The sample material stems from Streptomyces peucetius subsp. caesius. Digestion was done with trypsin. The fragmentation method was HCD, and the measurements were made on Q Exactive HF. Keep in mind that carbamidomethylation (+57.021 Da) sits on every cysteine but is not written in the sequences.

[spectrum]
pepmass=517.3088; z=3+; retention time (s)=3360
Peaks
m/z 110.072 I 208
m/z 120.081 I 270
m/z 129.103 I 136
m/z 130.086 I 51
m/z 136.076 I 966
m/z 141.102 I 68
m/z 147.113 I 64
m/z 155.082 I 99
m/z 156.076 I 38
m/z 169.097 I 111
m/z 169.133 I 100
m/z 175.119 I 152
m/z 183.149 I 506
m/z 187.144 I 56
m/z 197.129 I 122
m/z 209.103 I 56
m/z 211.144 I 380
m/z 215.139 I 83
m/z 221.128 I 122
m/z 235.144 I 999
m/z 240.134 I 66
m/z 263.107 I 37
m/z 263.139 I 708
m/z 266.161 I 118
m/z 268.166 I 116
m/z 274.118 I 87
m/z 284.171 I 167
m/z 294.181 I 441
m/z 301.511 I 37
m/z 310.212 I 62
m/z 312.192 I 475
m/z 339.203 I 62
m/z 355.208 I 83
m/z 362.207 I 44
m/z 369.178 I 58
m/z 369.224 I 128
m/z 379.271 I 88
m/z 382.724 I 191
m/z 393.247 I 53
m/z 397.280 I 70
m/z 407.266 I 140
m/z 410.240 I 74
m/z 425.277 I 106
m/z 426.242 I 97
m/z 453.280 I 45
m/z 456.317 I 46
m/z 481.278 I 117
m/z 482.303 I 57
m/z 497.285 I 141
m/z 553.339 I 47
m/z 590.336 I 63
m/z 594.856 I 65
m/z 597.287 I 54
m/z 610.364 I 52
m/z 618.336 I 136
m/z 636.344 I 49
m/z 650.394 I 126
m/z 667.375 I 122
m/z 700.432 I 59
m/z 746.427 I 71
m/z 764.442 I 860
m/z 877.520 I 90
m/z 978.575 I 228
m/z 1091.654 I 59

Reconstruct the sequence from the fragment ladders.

With m/z 517.3088 and charge 3+, the precursor has a neutral mass of 1548.905 Da.

Stepping through the y ions from the C-terminus, beginning from water plus a proton (19.018):
y1 147.113: +128.095 = K
y2 284.171: +137.058 = H
y3 355.208: +71.037 = A
y4 426.242: +71.034 = A
y5 497.285: +71.043 = A
y6 610.364: +113.079 = L/I
y7 667.375: +57.011 = G
y8 764.442: +97.067 = P
y9 877.520: +113.078 = L/I
y10 978.575: +101.055 = T
y11 1091.654: +113.079 = L/I
Between the last y ion and the whole peptide (MH+): 458.26 = a gap (residues unknown)

b series, N-terminal end first, starting from the mass of a proton (1.007):
b2 263.139: +262.132 = a gap (could be V + Y, in either order)
b3 362.207: +99.068 = V

The complement of y 1091.654 lies 97.06 from b 362.207: P

The steps fix <262.132>VPLTLPGLAAAHK, where a mass stands for residues that they leave open. Read L as L or I.

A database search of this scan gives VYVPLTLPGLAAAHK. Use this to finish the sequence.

VY weighs 262.132, for the gap of 262.132.
Total: 1548.903 Da calculated, 1548.905 Da from the precursor.

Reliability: 0.99
Peak labels: 147.113 -> y1; 284.171 -> y2; 355.208 -> y3; 426.242 -> y4; 497.285 -> y5; 610.364 -> y6; 667.375 -> y7; 764.442 -> y8; 382.724 -> y8^2; 877.520 -> y9; 978.575 -> y10; 1091.654 -> y11; 594.856 -> y12^2; 263.139 -> b2; 362.207 -> b3; 129.103 -> y1-18; 130.086 -> y1-17; 266.161 -> y2-18; 481.278 -> y10-17^2; 235.144 -> a2; 155.082 -> int. PG; 169.133 -> int. VP-28; 183.149 -> int. PL-28; 187.144 -> int. LT-28; 197.129 -> int. VP; 209.103 -> int. AH; 211.144 -> int. PL; 215.139 -> int. LT; 268.166 -> int. LPG; 294.181 -> int. PLT-18; 310.212 -> int. VPL; 312.192 -> int. PLT; 339.203 -> int. PGLA; 410.240 -> int. PGLAA; 425.277 -> int. PLTL; 110.072 -> imm(H); 136.076 -> imm(Y)